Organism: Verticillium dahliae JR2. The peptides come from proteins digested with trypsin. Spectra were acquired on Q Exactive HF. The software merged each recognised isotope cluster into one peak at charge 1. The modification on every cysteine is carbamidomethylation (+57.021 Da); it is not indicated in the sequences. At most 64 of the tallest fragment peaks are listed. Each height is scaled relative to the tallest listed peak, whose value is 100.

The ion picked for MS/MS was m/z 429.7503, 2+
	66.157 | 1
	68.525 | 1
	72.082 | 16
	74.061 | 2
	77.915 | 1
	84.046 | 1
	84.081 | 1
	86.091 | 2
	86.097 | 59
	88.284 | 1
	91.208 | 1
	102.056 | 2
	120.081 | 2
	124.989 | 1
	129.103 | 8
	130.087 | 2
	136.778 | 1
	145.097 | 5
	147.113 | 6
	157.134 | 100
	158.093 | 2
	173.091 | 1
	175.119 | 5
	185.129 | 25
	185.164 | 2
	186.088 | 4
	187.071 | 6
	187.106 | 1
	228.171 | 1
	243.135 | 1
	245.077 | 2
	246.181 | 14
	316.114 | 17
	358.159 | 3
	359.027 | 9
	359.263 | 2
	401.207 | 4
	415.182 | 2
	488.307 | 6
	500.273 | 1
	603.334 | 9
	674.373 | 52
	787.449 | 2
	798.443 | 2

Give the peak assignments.
ion	m/z
y1 +K	147.113
y2 +V	246.181
y3 +I	359.263
y4 +E	488.307
y5 +D	603.334
y6 +A	674.373
y7 +L	787.449
b2 +AL	185.129
y1-H2O	129.103
y1-NH3	130.087
a2	157.134
a3	228.171
internal AD	187.071
internal EI	243.135
internal DE	245.077
internal ADE	316.114
internal DEI	358.159
Imm-V	72.082
Imm-E-H2O	84.046
Imm-K-NH3	84.081
Imm-L/I	86.097
Imm-E	102.056

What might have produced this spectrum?
ALADEIVK
Certainty: 99%
Not ruled out: none found

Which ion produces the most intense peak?
For m/z 157.134, the assignment is a2: the first 2 residues (AL), charge 1+, minus CO.